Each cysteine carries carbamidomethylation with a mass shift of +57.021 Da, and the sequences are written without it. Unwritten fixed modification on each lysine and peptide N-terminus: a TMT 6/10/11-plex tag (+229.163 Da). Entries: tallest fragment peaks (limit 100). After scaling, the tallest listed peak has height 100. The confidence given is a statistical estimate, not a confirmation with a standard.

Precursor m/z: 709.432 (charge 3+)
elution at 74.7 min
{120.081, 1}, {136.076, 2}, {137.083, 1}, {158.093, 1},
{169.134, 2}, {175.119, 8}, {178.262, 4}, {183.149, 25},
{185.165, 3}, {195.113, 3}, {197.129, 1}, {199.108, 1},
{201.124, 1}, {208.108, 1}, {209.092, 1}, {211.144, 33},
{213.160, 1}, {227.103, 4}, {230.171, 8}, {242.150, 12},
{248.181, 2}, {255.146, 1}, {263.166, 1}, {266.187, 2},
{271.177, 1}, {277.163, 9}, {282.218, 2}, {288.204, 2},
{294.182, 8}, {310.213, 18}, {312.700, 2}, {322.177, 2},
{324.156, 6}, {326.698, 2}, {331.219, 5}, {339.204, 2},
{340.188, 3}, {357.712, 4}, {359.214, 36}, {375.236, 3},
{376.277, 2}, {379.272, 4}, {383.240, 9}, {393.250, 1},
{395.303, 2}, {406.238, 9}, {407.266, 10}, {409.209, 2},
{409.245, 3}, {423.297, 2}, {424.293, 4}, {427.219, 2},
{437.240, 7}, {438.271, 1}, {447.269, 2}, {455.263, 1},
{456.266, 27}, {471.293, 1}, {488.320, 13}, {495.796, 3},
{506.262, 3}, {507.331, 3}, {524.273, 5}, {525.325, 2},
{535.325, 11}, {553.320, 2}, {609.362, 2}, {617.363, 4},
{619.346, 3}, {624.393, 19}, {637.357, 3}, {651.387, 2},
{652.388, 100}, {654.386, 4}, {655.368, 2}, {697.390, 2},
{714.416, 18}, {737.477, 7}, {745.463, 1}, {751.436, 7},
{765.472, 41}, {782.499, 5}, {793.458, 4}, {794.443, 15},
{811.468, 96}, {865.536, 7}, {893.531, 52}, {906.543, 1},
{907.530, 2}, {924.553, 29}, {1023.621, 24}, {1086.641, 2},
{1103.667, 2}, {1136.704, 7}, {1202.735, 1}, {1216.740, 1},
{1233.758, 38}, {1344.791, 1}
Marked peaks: 652.388 = b4, 811.468 = y7, 893.531 = b6, 765.472 = b5, 1233.758 = y11, 359.214 = b1, 211.144 = internal-PL, 924.553 = y8, 456.266 = b2, 183.149 = internal-PL-CO, 1023.621 = y9, 624.393 = a4, 310.213 = internal-PVL, 714.416 = y6, 794.443 = y7-NH3, 488.320 = y4, 242.150 = internal-LQ, 535.325 = internal-PPVLQ, 407.266 = internal-PPVL, 406.238 = y7++, 230.171 = whole tag, 294.182 = internal-PPV, 175.119 = y1, 737.477 = a5, 865.536 = a6, 1136.704 = y10, 437.240 = internal-LPPE, 324.156 = internal-PPE, 331.219 = a1, 524.273 = internal-PPELS, 227.103 = internal-PE, 357.712 = y6++, 617.363 = y5, 793.458 = y7-H2O, 637.357 = internal-PPELSI, 195.113 = internal-PP, 185.165 = internal-VL-CO, 375.236 = y3, 340.188 = internal-PEL, 1103.667 = b8, 553.320 = b3, 697.390 = y6-NH3, 907.530 = y8-NH3, 427.219 = internal-PELS, 339.204 = internal-LQP, 423.297 = internal-PLVL, 288.204 = y2, 525.325 = a3, 1086.641 = b8-NH3, 322.177 = internal-PEL-H2O, 169.134 = internal-PV-CO, 197.129 = internal-PV, 1202.735 = b9, 271.177 = y2-NH3, 213.160 = internal-VL, 1344.791 = y12-NH3, 199.108 = internal-PE-CO, 906.543 = y8-H2O, 1216.740 = y11-NH3, 438.271 = internal-PVLQ, 209.092 = internal-PE-H2O, 158.093 = y1-NH3, 471.293 = y4-NH3, 201.124 = internal-LS
Sequence: EPPVLQPLVLPPELSIR (confidence 0.99)
Monoisotopic mass: 2125.2714 Da | Share of listed intensity explained: 89% | Bond coverage: 16 of 16 | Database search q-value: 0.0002 | Residues whose order the peaks leave open: none

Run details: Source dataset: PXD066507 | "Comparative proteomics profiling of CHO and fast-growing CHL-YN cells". Sample from Cricetulus griseus. Cleavage enzyme: trypsin. The peptide ions were fragmented by HCD; the mass spectrometer was Orbitrap Fusion Lumos.